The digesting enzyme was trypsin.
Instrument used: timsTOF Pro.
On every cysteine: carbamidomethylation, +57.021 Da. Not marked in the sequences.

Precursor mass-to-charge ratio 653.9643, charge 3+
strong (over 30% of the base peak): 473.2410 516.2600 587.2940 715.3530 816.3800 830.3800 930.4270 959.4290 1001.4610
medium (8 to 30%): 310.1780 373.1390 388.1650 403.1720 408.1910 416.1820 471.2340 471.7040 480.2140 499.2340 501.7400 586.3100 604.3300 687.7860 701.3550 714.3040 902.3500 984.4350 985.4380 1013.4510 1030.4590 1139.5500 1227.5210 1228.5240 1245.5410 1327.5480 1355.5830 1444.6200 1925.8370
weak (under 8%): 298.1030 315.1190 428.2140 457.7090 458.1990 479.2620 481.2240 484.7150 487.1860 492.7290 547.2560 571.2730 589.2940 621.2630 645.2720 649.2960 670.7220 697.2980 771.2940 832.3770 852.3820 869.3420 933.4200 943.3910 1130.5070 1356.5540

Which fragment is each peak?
[(310.1780, "y2 +YK"), (473.2410, "y3 +Y"), (701.3550, "y5 +DL"), (816.3800, "y6 +D"), (930.4270, "y7 +N"), (1001.4610, "y8 +A"), (1130.5070, "y9 +E"), (1245.5410, "y10 +D"), (1444.6200, "y12 +AQ"), (403.1720, "b3 +KNC"), (516.2600, "b4 +L"), (587.2940, "b5 +A"), (715.3530, "b6 +Q"), (830.3800, "b7 +D"), (959.4290, "b8 +E"), (480.2140, "b8²⁺"), (1030.4590, "b9 +A"), (687.7860, "b12²⁺ +NDD"), (984.4350, "y8-NH3"), (1227.5210, "y10-H2O"), (1228.5240, "y10-NH3"), (1355.5830, "y11-H2O"), (714.3040, "y12-NH3²⁺"), (499.2340, "b4-NH3"), (471.7040, "b8-NH3²⁺"), (1013.4510, "b9-NH3"), (621.2630, "b11-H2O²⁺"), (1356.5540, "b12-H2O"), (373.1390, "int QDE"), (388.1650, "int NCL"), (428.2140, "int LAQD")]

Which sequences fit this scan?
KNCLAQDEANDDLYYK
Est. probability: 0.99

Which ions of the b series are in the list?
b3, b4, b5, b6, b7, b8, b9 and b12.

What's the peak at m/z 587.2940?
At m/z 587.2940 the ion is b5, which denotes the first 5 residues (KNCLA), charge 1+.